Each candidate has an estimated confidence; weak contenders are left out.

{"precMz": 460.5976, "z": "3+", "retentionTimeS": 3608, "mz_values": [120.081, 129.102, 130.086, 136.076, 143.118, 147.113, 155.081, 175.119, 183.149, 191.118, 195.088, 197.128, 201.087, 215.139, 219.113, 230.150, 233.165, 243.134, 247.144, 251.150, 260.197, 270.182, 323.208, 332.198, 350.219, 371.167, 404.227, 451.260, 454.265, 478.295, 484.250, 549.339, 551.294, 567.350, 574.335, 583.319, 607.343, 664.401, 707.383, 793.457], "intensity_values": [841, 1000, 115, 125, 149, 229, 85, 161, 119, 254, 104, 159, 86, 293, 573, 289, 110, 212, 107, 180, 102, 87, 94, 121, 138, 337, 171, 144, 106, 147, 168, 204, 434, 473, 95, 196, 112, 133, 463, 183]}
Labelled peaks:
  120.081 immonium F
  707.383 y6
  551.294 y4
  404.227 y3
  175.119 y1
  143.118 a2
  574.335 b5
Proposed peptides:
- GIKQFVGVFQTR (fairly high)
Elemental formula: C64H102N18O16
Calculated monoisotopic mass: 1378.7721 Da
Share of listed intensity explained: 25%
Backbone bonds with an ion: 5 of 11
From protein: Ribonuclease R (rnr, H9UB40)
Residues: 130-141
Organism: Fervidobacterium pennivorans

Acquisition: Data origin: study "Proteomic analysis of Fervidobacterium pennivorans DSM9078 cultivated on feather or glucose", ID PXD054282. Organism(s): Fervidobacterium pennivorans DSM 9078. Sample conditions: strain: DSM 9078; genome: CP003260. Protein digestion was performed with trypsin. The measurements were made on Orbitrap Exploris 480.